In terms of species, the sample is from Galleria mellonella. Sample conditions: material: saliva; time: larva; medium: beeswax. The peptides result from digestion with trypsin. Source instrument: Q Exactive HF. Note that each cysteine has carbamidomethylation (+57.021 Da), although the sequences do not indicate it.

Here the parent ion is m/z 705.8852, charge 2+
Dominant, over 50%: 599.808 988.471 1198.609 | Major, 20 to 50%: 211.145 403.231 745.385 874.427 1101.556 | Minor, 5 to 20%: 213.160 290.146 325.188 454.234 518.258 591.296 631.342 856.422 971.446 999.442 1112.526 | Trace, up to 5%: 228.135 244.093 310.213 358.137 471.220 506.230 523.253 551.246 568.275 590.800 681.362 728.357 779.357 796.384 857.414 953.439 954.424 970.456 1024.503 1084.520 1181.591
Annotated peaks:
y(8)	988.471
y(10)(2+)	599.808
y(10)	1198.609
y(9)	1101.556
y(6)	745.385
y(3)	403.231
y(7)	874.427
int(PL)	211.145
y(4)	518.258
y(5)	631.342
int(PLN)	325.188
y(8)-17	971.446
y(10)-17(2+)	591.296
b(2)	213.160
y(2)	290.146
y(7)-18	856.422
y(9)-17	1084.520
int(PLNEN)	568.275
int(NE)	244.093
y(6)-17	728.357
y(10)-17	1181.591
y(10)-18(2+)	590.800
int(PLNENL)	681.362
int(NEN)	358.137
y(8)-18	970.456
b(3)	310.213
int(LNEN)	471.220
int(LN)	228.135
Suggested sequence: LVPLNENLDIDR
Probability: 0.99
Formula: C61H103N17O21
Calculated mass: 1409.7514 Da
Precursor error: +3.1 ppm
Matched intensity: 91%
Neutral mass: 1409.756 Da
Residues the ladder does not order: L1-V2, D11-R12